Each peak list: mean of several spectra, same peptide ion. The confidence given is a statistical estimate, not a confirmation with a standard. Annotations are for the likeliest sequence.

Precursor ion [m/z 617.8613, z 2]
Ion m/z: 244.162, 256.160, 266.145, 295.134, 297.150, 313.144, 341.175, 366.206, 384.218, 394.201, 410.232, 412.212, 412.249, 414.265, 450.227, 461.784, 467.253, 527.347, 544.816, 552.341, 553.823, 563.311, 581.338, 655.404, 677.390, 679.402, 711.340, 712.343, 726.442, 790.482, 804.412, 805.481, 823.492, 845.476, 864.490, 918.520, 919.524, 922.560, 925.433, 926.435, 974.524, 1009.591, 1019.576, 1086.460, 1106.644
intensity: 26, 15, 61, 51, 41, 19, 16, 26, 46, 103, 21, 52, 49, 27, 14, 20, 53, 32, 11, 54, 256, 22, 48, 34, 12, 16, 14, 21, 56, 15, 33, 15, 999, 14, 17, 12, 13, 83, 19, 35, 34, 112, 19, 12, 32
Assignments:
y2+ 244.162
b4-H2O+ 295.134
PAQ internal 297.150
b4+ 313.144
a5+ 384.218
b5-H2O+ 394.201
PAQL internal 410.232
b5+ 412.212
y8++ 412.249
y4+ 414.265
y9++ 461.784
PAQLG internal 467.253
y5+ 527.347
y11-H2O++ 544.816
y11++ 553.823
y6+ 655.404
y7+ 726.442
b9-NH3+ 804.412
y8+ 823.492
y9+ 922.560
b11-NH3+ 974.524
y10+ 1009.591
y11+ 1106.644
Proposed sequence: GAPSVPAQLGLPK
Estimated confidence: 99%
Elemental formula: C56H95N15O16; Monoisotopic mass: 1233.7081 Da; Share of listed intensity explained: 82%; Bonds covered: 9 of 12

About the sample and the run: Source species: Zea mays. These are CID spectra.